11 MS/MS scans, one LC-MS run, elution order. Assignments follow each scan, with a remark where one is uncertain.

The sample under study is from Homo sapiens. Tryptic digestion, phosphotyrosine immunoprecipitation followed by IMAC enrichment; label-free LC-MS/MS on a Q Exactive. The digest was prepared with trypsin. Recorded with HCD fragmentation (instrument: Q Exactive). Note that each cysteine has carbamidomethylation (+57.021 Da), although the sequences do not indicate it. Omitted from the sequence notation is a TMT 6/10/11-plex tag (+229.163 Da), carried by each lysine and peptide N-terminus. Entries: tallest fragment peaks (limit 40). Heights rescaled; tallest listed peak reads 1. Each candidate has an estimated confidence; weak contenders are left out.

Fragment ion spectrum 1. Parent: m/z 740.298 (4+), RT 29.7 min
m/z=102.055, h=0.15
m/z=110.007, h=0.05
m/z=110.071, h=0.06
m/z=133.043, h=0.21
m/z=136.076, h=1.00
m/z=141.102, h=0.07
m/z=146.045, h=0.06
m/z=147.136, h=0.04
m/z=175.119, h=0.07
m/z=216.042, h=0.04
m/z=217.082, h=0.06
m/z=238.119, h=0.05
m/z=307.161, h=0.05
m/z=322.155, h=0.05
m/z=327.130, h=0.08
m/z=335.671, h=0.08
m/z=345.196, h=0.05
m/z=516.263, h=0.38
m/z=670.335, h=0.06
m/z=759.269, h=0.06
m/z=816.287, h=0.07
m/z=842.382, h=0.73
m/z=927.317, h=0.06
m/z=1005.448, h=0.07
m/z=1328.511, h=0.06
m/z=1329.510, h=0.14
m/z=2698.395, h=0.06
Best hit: DGGGPGGDYAAMGACPASEQGY[Phospho]EEM[Oxidation]R, 70%; alternatively DGGGPGGDYAAMGACPAS[Phospho]EQGYEEM[Oxidation]R, 15%
Too few site-determining ions to place the modification firmly.
Fragment assignments, taking the likeliest candidate: 136.076 Y immonium; 842.382 b8; 516.263 b4; 133.043 C(cam) immonium; 102.055 E immonium; 327.130 int PGGD; 1005.448 b9; 816.287 y6-64; 175.119 y1; 670.335 b6; 759.269 y5-64; 217.082 int SE; 1328.511 y11-64; 322.155 y2; 345.196 b1; 216.042 Y(ph) immonium

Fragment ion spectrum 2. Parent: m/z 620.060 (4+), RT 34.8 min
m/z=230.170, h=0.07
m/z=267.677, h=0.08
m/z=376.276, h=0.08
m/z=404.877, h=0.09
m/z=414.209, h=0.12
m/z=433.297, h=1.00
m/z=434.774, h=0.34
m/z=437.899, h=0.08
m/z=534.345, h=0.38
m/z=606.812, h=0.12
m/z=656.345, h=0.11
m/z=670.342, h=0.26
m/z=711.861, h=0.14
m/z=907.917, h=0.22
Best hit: SKGHY[Phospho]EVTGSDDETGK, 85%
Fragment assignments: 433.297 y2; 534.345 y3; 434.774 b4^2; 670.342 b7^2; 907.917 b12^2; 711.861 b8-18^2; 414.209 b6^3; 376.276 y1; 267.677 y3^2; 230.170 whole tag

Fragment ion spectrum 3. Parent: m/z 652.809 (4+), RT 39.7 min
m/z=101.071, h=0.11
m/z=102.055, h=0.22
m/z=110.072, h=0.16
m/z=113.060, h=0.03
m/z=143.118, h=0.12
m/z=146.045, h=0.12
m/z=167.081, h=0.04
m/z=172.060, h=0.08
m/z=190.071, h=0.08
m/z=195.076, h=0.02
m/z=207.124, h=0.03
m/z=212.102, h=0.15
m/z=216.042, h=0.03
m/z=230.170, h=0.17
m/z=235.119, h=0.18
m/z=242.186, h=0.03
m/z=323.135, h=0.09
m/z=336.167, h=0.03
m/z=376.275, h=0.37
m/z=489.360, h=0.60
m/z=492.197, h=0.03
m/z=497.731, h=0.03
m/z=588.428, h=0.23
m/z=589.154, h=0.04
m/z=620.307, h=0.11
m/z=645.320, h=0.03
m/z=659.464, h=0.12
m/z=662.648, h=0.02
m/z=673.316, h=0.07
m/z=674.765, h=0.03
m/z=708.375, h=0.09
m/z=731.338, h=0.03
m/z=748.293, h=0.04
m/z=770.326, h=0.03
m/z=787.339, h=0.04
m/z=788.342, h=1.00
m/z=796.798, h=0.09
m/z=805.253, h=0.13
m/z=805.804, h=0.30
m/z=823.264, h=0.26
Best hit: TY[Phospho]VDPHTY[Phospho]EDPNQAVLK, 85%; alternatively TY[Phospho]VDPHT[Phospho]YEDPNQAVLK, 10%
Too few site-determining ions to place the modification firmly.
Fragment assignments, taking the likeliest candidate: 788.342 b4; 489.360 y2; 376.275 y1; 805.804 b10^2; 823.264 int PHTY[Phospho]ED; 588.428 y3; 102.055 E immonium; 235.119 int PH; 230.170 whole tag; 110.072 H immonium; 212.102 int PN; 659.464 y4; 101.071 Q immonium; 796.798 b10-18^2; 673.316 b3; 589.154 int TY[Phospho]ED; 748.293 b9^2; 207.124 int PH-28; 645.320 a3; 770.326 b4-18; 674.765 b8-18^2; 336.167 int PHT; 216.042 Y(ph) immonium

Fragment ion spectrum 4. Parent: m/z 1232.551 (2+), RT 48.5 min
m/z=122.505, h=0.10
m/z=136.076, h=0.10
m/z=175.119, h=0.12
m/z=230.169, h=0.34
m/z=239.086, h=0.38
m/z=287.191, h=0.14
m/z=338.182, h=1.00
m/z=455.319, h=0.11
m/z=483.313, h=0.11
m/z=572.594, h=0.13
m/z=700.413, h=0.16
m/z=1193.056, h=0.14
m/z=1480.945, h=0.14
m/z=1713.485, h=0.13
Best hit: GPVSGTEPEPVY[Phospho]SMEAADYR, 30%; alternatively GPVS[Phospho]GTEPEPVYSMEAADYR, 15%; alternatively GPVSGT[Phospho]EPEPVYSMEAADYR, 10%
Too few site-determining ions to place the modification firmly.
Fragment assignments, taking the likeliest candidate: 338.182 y2; 230.169 whole tag; 287.191 b1; 175.119 y1; 483.313 b3; 455.319 a3; 136.076 Y immonium

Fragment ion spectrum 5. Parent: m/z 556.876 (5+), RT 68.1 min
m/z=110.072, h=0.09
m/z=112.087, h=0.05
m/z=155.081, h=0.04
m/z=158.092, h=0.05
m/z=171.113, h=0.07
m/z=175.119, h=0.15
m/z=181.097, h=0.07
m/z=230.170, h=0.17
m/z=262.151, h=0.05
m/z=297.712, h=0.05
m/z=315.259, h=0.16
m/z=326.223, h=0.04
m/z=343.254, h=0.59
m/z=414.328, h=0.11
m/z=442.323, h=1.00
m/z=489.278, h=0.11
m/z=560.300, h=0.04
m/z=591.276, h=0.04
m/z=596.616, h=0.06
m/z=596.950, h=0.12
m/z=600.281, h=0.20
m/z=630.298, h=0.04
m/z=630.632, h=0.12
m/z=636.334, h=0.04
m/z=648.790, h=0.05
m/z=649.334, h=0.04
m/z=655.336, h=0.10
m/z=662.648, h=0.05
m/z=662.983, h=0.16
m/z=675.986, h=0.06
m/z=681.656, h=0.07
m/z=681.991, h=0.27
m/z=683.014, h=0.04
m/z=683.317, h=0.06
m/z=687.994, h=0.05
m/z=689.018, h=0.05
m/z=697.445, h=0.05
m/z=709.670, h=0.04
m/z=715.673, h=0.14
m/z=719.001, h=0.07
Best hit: LVPTGPTHREPS[Phospho]PVRY[Phospho]DNLSR, 85%
Fragment assignments: 442.323 b2; 343.254 b1; 600.281 y9^2; 230.170 whole tag; 315.259 a1; 175.119 y1; 489.278 y4; 414.328 a2; 110.072 H immonium; 683.317 y11-98^2; 697.445 b5; 262.151 y2; 158.092 y1-17; 112.087 R-17 immonium; 591.276 y9-18^2; 155.081 int GP

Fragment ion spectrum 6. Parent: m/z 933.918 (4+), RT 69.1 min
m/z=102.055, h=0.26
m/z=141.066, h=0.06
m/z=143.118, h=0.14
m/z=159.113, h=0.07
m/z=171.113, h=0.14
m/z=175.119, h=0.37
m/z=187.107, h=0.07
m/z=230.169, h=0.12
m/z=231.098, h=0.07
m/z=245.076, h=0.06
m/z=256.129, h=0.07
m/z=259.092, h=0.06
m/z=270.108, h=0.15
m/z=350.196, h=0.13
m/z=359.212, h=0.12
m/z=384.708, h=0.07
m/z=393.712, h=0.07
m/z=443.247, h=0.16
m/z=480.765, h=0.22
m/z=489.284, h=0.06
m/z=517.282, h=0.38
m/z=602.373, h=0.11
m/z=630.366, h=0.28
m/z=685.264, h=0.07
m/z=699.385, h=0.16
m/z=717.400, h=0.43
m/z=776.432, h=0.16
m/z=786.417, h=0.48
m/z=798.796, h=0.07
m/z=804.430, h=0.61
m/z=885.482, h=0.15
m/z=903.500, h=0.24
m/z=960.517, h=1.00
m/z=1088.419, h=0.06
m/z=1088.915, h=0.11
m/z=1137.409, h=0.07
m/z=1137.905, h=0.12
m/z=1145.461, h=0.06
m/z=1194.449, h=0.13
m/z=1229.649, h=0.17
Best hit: EGTLSSVGLSSVLGTEEEDEDEEYEY[Phospho]MNRR, 45%; alternatively EGTLSSVGLSSVLGTEEEDEDEEY[Phospho]EYMNRR, 45%
Too few site-determining ions to place the modification firmly.
Fragment assignments, taking the likeliest candidate: 960.517 b8; 804.430 b6; 786.417 b6-18; 717.400 b5; 517.282 b3; 175.119 y1; 630.366 b4; 102.055 E immonium; 903.500 b7; 1229.649 b11-18; 699.385 b5-18; 776.432 a6; 885.482 b7-18; 143.118 int GL-28; 171.113 int GL; 230.169 whole tag; 359.212 b1; 1137.905 y17^2 isotope; 602.373 a4; 159.113 int SV-28; 685.264 y9^2; 798.796 y11-17^2; 231.098 int TE; 187.107 int SV; 1137.409 y17^2; 259.092 int EE; 245.076 int ED; 489.284 a3

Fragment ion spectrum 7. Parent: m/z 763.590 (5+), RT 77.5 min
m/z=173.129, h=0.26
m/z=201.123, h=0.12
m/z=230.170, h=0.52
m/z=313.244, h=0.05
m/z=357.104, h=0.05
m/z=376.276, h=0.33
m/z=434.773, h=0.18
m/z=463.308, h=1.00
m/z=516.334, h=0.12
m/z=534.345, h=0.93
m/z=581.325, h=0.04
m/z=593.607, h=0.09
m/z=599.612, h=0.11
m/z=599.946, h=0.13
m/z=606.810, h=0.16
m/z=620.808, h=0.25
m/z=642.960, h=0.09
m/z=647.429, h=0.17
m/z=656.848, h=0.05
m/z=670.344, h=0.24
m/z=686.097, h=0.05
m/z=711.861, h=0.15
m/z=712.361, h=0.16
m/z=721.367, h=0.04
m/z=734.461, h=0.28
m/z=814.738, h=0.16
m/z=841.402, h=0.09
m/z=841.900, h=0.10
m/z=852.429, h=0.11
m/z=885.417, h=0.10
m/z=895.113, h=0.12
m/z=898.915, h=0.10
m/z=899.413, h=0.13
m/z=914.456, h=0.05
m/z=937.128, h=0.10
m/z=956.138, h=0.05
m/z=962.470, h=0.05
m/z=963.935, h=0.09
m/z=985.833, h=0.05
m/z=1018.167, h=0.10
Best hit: SKGHY[Phospho]EVT[Phospho]GSDDETGKLQGSGVSLASK, 75%; alternatively SKGHY[Phospho]EVTGS[Phospho]DDETGKLQGSGVSLASK, 15%
Too few site-determining ions to place the modification firmly.
Fragment assignments, taking the likeliest candidate: 463.308 y2; 534.345 y3; 230.170 whole tag; 376.276 y1; 734.461 y5; 173.129 int SL-28; 620.808 b6^2; 670.344 b7^2; 434.773 b4^2; 647.429 y4; 712.361 b8-98^2 isotope; 711.861 b8-98^2; 899.413 b12-98^2 isotope; 201.123 int SL; 516.334 y3-18; 841.900 b11-98^2 isotope; 898.915 b12-98^2; 841.402 b11-98^2

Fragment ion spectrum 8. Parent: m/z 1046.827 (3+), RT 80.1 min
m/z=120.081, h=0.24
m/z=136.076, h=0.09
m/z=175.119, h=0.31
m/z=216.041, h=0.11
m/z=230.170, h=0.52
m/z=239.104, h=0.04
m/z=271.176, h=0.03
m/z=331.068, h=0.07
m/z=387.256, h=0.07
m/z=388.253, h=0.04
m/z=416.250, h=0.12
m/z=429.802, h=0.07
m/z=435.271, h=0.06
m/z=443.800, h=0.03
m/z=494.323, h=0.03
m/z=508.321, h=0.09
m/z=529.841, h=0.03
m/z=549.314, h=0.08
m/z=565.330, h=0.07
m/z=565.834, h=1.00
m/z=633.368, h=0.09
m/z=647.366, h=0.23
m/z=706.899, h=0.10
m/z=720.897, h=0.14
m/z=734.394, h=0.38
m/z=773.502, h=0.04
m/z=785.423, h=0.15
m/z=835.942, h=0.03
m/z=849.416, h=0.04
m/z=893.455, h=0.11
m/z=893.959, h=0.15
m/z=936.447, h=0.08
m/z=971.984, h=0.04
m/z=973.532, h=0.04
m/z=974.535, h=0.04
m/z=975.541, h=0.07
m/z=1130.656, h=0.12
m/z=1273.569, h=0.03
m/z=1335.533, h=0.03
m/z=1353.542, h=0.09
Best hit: WKLEDYFETDSSY[Phospho]SDANNFIR, 90%
Fragment assignments: 565.834 b5^2; 230.170 whole tag; 734.394 y6; 175.119 y1; 120.081 F immonium; 647.366 b6^2; 785.423 b8^2; 893.959 b10^2 isotope; 720.897 b7^2; 416.250 b1; 1130.656 b5; 893.455 b10^2; 216.041 Y(ph) immonium; 1353.542 y11; 508.321 b4^2; 136.076 Y immonium; 549.314 y4; 936.447 y8; 331.068 int SY[Phospho]; 387.256 b2^2; 435.271 y3; 388.253 a1; 773.502 b2; 849.416 y7; 971.984 b12-17^2; 271.176 y2-17; 835.942 b9^2; 1335.533 y11-18; 443.800 b3^2

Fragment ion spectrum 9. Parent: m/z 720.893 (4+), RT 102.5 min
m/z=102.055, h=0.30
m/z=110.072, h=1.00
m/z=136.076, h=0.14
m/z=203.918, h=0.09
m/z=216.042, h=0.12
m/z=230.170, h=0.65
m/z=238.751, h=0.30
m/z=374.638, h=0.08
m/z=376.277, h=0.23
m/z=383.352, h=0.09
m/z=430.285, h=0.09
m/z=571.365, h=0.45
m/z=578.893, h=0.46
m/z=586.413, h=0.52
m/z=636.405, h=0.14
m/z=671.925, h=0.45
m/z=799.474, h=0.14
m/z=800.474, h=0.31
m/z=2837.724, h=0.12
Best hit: LLDIDETEY[Phospho]HADGGKVPIK, 70%; alternatively LLDIDET[Phospho]EYHADGGKVPIK, 20%
Too few site-determining ions to place the modification firmly.
Fragment assignments, taking the likeliest candidate: 110.072 H immonium; 230.170 whole tag; 586.413 y3; 578.893 y7^2; 671.925 y9^2; 571.365 b3; 102.055 E immonium; 376.277 y1; 636.405 y8^2; 799.474 b5; 136.076 Y immonium; 216.042 Y(ph) immonium

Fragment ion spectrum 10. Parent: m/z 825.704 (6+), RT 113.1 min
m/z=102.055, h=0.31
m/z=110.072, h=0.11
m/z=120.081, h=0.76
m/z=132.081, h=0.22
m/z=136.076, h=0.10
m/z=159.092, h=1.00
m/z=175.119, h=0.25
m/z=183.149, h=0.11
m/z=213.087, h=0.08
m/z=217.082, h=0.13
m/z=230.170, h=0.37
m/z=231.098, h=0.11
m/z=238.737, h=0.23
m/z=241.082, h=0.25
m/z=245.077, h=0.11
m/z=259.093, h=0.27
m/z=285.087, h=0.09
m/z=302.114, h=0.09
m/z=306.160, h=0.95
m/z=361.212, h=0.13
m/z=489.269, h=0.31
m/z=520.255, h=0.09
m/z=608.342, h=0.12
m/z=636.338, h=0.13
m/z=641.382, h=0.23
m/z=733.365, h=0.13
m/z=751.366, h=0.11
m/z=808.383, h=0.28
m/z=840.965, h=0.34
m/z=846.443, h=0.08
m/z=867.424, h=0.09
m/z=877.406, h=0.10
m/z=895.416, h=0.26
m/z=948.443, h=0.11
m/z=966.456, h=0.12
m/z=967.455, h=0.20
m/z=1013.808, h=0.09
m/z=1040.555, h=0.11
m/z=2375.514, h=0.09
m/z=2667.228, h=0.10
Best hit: MAGFDGSAWDEEEEEPPDHQYY[Phospho]NDFPGKEPPLGGVVDMR, 45%; alternatively MAGFDGSAWDEEEEEPPDHQY[Phospho]YNDFPGKEPPLGGVVDMR, 45%
Too few site-determining ions to place the modification firmly.
Fragment assignments, taking the likeliest candidate: 159.092 W immonium; 306.160 y2; 120.081 F immonium; 230.170 whole tag; 840.965 y14^2; 102.055 E immonium; 489.269 b3; 808.383 b6; 259.093 int EE; 895.416 b7; 241.082 int EE-18; 175.119 y1; 641.382 int PGKE; 733.365 y7; 636.338 b4; 217.082 int DE-28; 361.212 b1; 608.342 a4; 966.456 b8; 1040.555 y10; 948.443 y22^3; 751.366 b5; 245.077 int DE; 231.098 int EE-28; 110.072 H immonium; 136.076 Y immonium; 877.406 b7-18; 867.424 a7; 302.114 int WD; 520.255 y4; 213.087 int PD; 846.443 y8

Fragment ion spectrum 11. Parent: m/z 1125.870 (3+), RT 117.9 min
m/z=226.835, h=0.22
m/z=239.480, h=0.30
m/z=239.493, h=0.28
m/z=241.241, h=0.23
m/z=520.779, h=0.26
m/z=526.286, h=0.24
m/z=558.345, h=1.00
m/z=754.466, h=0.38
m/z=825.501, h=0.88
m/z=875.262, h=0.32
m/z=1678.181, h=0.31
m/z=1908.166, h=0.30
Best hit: TVQPVAMGPDGLPVDASS[Phospho]VSNNY[Phospho]IQTLGR, 10%; alternatively TVQPVAMGPDGLPVDAS[Phospho]SVSNNY[Phospho]IQTLGR, 10%; alternatively TVQPVAMGPDGLPVDASSVS[Phospho]NNY[Phospho]IQTLGR, 10%; alternatively TVQPVAMGPDGLPVDASSVSNNY[Phospho]IQT[Phospho]LGR, 10%
Too few site-determining ions to place the modification firmly.
Fragment assignments, taking the likeliest candidate: 558.345 b3; 825.501 b6; 754.466 b5